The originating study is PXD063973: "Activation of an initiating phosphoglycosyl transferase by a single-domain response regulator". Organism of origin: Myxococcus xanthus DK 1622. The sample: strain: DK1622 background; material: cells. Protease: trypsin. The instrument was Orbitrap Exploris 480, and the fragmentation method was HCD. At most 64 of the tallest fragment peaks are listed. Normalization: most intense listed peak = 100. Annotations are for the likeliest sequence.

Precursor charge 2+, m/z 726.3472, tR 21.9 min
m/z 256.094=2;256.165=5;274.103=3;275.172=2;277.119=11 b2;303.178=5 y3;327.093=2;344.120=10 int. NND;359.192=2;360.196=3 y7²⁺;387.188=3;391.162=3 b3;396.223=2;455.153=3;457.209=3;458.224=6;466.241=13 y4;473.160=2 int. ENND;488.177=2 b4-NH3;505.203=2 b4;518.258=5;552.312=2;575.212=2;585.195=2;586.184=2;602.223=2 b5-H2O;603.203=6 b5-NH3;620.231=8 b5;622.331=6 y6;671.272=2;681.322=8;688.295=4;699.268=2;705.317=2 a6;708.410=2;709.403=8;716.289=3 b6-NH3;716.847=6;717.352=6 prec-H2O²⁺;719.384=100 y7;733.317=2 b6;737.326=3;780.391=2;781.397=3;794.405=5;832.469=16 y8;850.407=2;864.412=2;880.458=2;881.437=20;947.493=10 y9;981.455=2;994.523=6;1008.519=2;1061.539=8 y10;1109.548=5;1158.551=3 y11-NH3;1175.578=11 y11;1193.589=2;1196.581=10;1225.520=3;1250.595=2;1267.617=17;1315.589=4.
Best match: FENNDLPGVYAGR, 99%
Modified residues: none | Molecular formula: C64H94N18O21 | Calculated monoisotopic mass: 1450.6841 Da | Precursor mass error: -2.9 ppm | Species: Myxococcus xanthus | Termini: one end was not made by the enzyme